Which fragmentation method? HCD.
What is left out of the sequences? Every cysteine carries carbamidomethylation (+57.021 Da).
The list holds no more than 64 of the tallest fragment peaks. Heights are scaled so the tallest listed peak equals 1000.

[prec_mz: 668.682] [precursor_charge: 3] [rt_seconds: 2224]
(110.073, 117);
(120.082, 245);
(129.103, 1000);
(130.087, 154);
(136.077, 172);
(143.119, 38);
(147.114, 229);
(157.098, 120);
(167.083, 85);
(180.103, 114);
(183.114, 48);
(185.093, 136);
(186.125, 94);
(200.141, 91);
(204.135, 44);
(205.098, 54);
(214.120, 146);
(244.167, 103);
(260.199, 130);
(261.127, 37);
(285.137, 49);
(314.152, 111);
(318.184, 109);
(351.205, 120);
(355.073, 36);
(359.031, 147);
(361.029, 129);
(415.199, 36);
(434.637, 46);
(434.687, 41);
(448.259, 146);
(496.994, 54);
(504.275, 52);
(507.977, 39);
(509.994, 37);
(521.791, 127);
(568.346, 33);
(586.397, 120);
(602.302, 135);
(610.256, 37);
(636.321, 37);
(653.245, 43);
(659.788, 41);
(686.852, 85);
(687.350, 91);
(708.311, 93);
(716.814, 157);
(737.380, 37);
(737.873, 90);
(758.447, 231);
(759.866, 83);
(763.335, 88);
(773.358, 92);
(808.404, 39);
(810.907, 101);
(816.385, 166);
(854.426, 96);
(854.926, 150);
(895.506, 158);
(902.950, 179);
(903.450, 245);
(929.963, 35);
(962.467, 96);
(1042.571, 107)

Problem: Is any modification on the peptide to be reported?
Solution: None to report.

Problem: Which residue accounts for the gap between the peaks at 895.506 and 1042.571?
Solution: Observed 147.065, residue mass 147.068, matched to phenylalanine (F).

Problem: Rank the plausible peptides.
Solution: KAPSFTSQDFHGDVNLLK (confident)

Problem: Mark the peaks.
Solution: 147.114 = y1; 260.199 = y2; 244.167 = y4(2+); 586.397 = y5; 758.447 = y7; 895.506 = y8; 448.259 = y8(2+); 1042.571 = y9; 521.791 = y9(2+); 686.852 = y12(2+); 737.380 = y13(2+); 810.907 = y14(2+); 854.426 = y15(2+); 902.950 = y16(2+); 602.302 = y16(3+); 200.141 = b2; 962.467 = b9; 816.385 = b15(2+); 129.103 = y1-H2O; 130.087 = y1-NH3; 929.963 = y17-NH3(2+); 183.114 = b2-NH3; 110.073 = imm H; 120.082 = imm F; 687.350 = y12(2+) iso1; 854.926 = y15(2+) iso1; 903.450 = y16(2+) iso1